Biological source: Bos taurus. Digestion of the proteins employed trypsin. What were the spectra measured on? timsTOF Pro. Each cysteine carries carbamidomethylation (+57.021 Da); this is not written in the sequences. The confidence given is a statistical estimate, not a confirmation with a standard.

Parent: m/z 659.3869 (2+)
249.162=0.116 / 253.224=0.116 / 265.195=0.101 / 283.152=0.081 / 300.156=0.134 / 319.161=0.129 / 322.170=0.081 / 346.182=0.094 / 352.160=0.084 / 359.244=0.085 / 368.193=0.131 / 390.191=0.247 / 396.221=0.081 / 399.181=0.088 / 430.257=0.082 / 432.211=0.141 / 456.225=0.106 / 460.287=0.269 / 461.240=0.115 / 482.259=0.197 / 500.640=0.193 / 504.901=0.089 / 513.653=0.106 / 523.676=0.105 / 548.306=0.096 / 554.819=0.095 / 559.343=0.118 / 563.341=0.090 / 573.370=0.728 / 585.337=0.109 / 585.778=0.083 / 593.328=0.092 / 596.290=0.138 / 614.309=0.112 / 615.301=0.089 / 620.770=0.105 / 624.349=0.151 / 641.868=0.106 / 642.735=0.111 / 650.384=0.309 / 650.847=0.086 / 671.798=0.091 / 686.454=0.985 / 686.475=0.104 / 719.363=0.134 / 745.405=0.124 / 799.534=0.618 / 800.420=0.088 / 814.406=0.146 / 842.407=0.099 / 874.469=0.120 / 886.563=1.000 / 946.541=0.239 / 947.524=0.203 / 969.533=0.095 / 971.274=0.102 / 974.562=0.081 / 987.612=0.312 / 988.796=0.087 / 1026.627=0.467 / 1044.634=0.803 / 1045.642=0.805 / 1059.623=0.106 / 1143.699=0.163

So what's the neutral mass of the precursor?
1316.759 Da, which is the difference m/z − 1.00728 multiplied by 2.

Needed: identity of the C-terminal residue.
The residue is arginine (R).

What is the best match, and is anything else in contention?
SSVGTSLLLTLAR
Estimated probability: 99%
Also possible: none

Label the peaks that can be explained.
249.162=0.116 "?" / 253.224=0.116 "?" / 265.195=0.101 "?" / 283.152=0.081 "?" / 300.156=0.134 "?" / 319.161=0.129 "?" / 322.170=0.081 "?" / 346.182=0.094 "?" / 352.160=0.084 "?" / 359.244=0.085 "y3" / 368.193=0.131 "?" / 390.191=0.247 "?" / 396.221=0.081 "?" / 399.181=0.088 "?" / 430.257=0.082 "?" / 432.211=0.141 "b5" / 456.225=0.106 "?" / 460.287=0.269 "y4" / 461.240=0.115 "?" / 482.259=0.197 "?" / 500.640=0.193 "?" / 504.901=0.089 "?" / 513.653=0.106 "?" / 523.676=0.105 "?" / 548.306=0.096 "?" / 554.819=0.095 "?" / 559.343=0.118 "?" / 563.341=0.090 "y11-H2O(2+)" / 573.370=0.728 "y5" / 585.337=0.109 "?" / 585.778=0.083 "?" / 593.328=0.092 "?" / 596.290=0.138 "?" / 614.309=0.112 "b7-H2O" / 615.301=0.089 "?" / 620.770=0.105 "?" / 624.349=0.151 "?" / 641.868=0.106 "?" / 642.735=0.111 "?" / 650.384=0.309 "precursor-H2O(2+)" / 650.847=0.086 "?" / 671.798=0.091 "?" / 686.454=0.985 "y6" / 686.475=0.104 "?" / 719.363=0.134 "?" / 745.405=0.124 "b8" / 799.534=0.618 "y7" / 800.420=0.088 "?" / 814.406=0.146 "?" / 842.407=0.099 "?" / 874.469=0.120 "?" / 886.563=1.000 "y8" / 946.541=0.239 "?" / 947.524=0.203 "?" / 969.533=0.095 "?" / 971.274=0.102 "?" / 974.562=0.081 "?" / 987.612=0.312 "y9" / 988.796=0.087 "?" / 1026.627=0.467 "y10-H2O" / 1044.634=0.803 "y10" / 1045.642=0.805 "y10 isotope" / 1059.623=0.106 "?" / 1143.699=0.163 "y11"

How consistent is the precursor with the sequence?
Calculated m/z: 659.3905; error: -5.4 ppm.

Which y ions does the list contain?
y3, y4, y5, y6, y7, y8, y9, y10 and y11.

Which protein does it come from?
Transferrin receptor protein 1 (TFRC, A0AAA9U1C1), residues 465 to 477.